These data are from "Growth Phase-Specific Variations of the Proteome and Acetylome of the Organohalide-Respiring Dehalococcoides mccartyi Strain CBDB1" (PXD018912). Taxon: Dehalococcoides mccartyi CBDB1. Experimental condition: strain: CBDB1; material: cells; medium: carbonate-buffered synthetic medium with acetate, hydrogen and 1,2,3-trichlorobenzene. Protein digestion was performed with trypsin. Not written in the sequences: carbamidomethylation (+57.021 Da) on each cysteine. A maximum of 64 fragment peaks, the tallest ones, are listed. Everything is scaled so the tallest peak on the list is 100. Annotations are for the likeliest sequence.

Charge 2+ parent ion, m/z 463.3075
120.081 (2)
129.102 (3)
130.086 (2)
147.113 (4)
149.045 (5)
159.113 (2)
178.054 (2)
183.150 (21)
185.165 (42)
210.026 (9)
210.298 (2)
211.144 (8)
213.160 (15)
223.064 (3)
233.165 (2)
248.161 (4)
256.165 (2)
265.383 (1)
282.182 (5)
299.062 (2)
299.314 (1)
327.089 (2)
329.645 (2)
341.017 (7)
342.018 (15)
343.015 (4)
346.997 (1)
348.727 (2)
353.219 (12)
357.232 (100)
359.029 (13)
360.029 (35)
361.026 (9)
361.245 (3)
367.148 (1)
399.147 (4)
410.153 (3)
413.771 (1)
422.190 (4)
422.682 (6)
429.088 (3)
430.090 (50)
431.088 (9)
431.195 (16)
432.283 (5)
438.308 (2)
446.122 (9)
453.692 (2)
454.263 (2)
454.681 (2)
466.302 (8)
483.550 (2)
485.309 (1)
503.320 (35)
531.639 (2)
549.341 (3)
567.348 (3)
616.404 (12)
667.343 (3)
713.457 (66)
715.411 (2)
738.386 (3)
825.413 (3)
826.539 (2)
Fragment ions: 357.232 is y7 2+; 713.457 is y7; 185.165 is a2; 503.320 is y5; 183.150 is int LP-CO; 213.160 is b2; 616.404 is y6; 353.219 is int PIAA; 466.302 is int PIAAI; 211.144 is int LP; 282.182 is int PIA; 432.283 is y4; 248.161 is y2; 147.113 is y1; 129.102 is y1-H2O; 567.348 is int PIAAIT; 361.245 is y3; 130.086 is y1-NH3; 256.165 is int IAA; 826.539 is y8; 413.771 is y8 2+; 485.309 is y5-H2O
Likeliest peptide: VLPIAAITK
Estimated probability: 0.99
Error: -0.4 ppm; Backbone bonds with an ion: 8 of 8; Measured neutral mass: 924.600 Da; Order not fixed by the main ion series: none